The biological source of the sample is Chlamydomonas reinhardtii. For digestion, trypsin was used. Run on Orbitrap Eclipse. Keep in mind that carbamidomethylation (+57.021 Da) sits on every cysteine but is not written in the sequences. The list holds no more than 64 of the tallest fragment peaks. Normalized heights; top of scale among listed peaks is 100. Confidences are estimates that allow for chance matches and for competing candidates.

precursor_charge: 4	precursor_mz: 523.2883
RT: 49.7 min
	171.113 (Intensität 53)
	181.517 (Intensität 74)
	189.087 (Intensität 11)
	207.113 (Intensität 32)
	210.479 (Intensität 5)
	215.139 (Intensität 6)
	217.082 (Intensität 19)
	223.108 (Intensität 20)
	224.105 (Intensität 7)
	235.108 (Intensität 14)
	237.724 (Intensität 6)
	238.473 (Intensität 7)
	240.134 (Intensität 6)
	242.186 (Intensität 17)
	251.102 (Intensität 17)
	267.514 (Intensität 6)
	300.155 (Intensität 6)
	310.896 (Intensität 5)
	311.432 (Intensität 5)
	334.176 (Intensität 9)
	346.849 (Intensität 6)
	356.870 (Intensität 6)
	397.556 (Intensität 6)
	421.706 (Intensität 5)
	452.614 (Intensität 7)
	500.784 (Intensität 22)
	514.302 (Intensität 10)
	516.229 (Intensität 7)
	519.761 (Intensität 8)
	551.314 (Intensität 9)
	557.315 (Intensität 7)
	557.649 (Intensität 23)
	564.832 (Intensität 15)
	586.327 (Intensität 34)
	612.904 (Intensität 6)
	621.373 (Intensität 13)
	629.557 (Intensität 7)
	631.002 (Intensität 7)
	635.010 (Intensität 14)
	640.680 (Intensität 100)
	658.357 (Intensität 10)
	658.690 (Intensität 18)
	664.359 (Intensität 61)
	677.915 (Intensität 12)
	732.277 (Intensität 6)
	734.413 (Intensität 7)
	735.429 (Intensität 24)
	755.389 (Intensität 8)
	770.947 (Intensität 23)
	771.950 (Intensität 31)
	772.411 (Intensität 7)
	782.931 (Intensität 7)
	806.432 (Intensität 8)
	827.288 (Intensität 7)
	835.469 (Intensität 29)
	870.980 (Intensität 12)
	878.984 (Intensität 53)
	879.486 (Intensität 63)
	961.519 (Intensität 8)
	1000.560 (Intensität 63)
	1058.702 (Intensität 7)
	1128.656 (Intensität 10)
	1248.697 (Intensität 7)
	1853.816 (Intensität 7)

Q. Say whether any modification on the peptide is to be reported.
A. The answer is no.

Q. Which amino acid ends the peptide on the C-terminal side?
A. K, that is, lysine.

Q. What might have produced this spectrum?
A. VAYSEADLLKPAAIRDMVK
Confidence: 0.99

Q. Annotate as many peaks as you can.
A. 640.680 = y17+++, 1000.560 = y9, 879.486 = y16++ 13C, 664.359 = y18+++, 878.984 = y16++, 171.113 = b2, 586.327 = y16+++, 207.113 = int. AY-CO, 835.469 = y15++, 735.429 = y13++, 770.947 = y14++, 500.784 = y9++, 223.108 = int. YS-CO, 217.082 = int. SE, 242.186 = int. LK, 251.102 = int. YS, 564.832 = y10++, 235.108 = int. AY, 621.373 = y11++, 677.915 = y12++, 189.087 = int. SE-CO, 1128.656 = y10, 514.302 = y14+++, 334.176 = b3, 557.315 = y15+++, 240.134 = int. PAA, 300.155 = int. ADL

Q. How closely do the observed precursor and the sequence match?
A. With a calculated m/z of 523.2883, the error comes to 0.0 ppm.